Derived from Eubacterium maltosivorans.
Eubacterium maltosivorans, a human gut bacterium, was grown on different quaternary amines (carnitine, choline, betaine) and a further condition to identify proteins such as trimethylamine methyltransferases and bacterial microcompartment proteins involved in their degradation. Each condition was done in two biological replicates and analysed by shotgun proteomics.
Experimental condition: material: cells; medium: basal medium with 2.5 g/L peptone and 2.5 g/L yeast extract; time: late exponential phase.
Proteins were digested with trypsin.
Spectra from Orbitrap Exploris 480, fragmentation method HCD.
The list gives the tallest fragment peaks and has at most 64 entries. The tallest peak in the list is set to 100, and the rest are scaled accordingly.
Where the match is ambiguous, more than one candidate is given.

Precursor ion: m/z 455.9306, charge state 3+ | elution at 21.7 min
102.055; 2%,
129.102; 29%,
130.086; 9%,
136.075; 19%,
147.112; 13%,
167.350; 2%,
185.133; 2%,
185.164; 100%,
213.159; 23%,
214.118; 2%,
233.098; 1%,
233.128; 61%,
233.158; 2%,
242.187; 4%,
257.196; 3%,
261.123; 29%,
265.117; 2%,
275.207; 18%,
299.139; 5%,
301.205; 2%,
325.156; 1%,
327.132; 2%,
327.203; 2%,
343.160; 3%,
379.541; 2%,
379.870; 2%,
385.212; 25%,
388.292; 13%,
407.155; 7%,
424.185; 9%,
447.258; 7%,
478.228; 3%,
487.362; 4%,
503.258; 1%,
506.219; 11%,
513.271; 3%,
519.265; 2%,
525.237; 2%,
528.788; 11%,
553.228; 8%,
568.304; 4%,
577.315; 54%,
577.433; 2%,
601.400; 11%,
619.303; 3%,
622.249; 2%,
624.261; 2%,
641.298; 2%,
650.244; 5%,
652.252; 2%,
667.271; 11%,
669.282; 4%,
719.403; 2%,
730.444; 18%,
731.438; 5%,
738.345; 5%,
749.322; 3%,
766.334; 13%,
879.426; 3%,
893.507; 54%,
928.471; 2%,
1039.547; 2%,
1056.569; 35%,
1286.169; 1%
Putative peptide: VIPYYENVIKK (confident, 99%)
Mods: none | Theoretical neutral mass: 1364.7704 Da | Explained intensity: 89% | Cleavages seen: 9 of 10 | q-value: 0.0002 | Source protein: 2,3-bisphosphoglycerate-dependent phosphoglycerate mutase (gpmA, A0A4P9CF67) | Residues: 158-168 | Precursor neutral mass: 1364.770 Da
Fragment assignments: 147.112: y1+, 275.207: y2+, 388.292: y3+, 487.362: y4+, 601.400: y5+, 301.205: y5++, 730.444: y6+, 893.507: y7+, 447.258: y7++, 1056.569: y8+, 528.788: y8++, 577.315: y9++, 385.212: y9+++, 213.159: b2+, 879.426: b7+, 129.102: y1-H2O+, 130.086: y1-NH3+, 257.196: y2-H2O+, 1039.547: y8-NH3+, 568.304: y9-H2O++, 185.164: a2+, 214.118: int. NV, 233.128: int. PY-CO, 242.187: int. IK, 261.123: int. PY, 299.139: int. YY-CO, 327.132: int. YY, 327.203: int. NVI, 343.160: int. ENV, 407.155: int. YEN, 424.185: int. PYY, 553.228: int. PYYE, 667.271: int. PYYEN, 766.334: int. PYYENV, 102.055: imm(E), 136.075: imm(Y)